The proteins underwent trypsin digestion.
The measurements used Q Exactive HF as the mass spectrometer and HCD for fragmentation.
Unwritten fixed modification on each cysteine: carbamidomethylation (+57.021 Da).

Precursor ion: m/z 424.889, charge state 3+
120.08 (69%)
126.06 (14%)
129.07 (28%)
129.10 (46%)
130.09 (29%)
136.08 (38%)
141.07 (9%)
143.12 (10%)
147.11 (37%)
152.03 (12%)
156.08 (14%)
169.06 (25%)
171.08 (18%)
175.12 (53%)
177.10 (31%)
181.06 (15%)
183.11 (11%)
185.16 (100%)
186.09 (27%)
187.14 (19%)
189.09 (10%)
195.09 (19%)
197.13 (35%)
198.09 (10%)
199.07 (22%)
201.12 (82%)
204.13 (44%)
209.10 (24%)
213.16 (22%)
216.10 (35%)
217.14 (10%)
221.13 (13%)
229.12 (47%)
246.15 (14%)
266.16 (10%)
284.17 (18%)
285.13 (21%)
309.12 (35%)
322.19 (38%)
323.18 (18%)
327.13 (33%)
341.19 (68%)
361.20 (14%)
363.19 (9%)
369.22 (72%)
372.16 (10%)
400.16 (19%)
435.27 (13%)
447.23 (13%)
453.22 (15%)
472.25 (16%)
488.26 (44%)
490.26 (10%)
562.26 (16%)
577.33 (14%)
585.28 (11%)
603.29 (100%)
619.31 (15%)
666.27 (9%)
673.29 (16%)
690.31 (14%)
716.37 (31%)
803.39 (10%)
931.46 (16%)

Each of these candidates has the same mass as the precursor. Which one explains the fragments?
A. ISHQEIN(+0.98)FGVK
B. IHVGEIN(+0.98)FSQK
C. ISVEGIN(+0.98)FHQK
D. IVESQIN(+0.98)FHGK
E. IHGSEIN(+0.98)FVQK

D, that is, IVESQIN(+0.98)FHGK.

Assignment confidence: 99%
Explained peaks:
* 603.29 = y5
* 185.16 = a2
* 120.08 = immonium F
* 341.19 = y3
* 129.10 = y1-H2O
* 488.26 = y4
* 204.13 = y2
* 147.11 = y1
* 716.37 = y6
* 130.09 = y1-NH3
* 213.16 = b2
* 400.16 = int N(+0.98)FH
* 323.18 = y3-H2O
* 931.46 = y8